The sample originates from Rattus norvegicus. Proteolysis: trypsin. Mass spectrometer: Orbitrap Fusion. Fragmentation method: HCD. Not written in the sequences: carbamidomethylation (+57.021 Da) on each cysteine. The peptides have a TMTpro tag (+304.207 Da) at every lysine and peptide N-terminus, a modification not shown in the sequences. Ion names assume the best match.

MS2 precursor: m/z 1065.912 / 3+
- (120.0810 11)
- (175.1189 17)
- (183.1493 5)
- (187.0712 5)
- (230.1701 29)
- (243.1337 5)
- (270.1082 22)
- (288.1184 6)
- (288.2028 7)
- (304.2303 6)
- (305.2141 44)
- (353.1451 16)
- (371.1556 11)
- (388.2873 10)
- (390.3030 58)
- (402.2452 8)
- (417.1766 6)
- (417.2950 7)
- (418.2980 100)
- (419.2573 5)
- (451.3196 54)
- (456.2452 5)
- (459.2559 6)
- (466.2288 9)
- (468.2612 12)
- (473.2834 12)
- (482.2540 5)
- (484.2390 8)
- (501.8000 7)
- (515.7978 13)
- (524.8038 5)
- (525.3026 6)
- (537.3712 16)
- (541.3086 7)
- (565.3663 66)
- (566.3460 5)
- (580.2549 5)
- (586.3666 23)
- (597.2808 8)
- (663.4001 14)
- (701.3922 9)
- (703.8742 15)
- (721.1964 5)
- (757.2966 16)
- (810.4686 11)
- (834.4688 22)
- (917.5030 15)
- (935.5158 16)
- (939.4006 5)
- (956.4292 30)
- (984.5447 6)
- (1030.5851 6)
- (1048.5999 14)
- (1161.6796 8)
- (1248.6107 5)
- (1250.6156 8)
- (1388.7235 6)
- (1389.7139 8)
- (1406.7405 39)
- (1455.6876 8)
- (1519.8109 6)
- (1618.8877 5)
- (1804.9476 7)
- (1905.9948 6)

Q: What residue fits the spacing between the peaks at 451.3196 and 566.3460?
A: Gap: 115.0264 | Match: aspartate (D) | Residue mass: 115.0269

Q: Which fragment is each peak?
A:
- 120.0810: Imm-F
- 187.0712: internal GE
- 243.1337: internal LE
- 270.1082: internal PGD
- 288.1184: internal ETG
- 305.2141: tag ion
- 371.1556: internal PGDT
- 390.3030: a1
- 417.1766: internal FPGD
- 418.2980: b1
- 451.3196: y1
- 482.2540: internal PPMR
- 484.2390: internal PGDTI
- 537.3712: a2
- 565.3663: b2
- 566.3460: y2
- 597.2808: internal PPMRD
- 663.4001: y3
- 703.8742: y9^2+
- 810.4686: y4
- 834.4688: b5
- 917.5030: b6-H2O
- 935.5158: b6
- 1030.5851: b7-H2O
- 1048.5999: b7
- 1161.6796: b8
- 1388.7235: y9-H2O
- 1389.7139: y22^2+
- 1406.7405: y9
- 1519.8109: y10
- 1618.8877: y11
- 1804.9476: y13
- 1905.9948: y14

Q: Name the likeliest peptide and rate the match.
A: IFPGDTILETGEVIPPMRDFPDK [very strong]

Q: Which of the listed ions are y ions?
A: y1, y2, y3, y4, y9, y10, y11, y13, y14 and y22.

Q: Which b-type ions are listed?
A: b1, b2, b5, b6, b7 and b8.

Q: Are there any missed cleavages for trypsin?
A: 1 in total, after R18.

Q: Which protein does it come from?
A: NADH dehydrogenase [ubiquinone] 1 beta subcomplex subunit 6 (Ndufb6, A6IIR1), residues 104 to 126.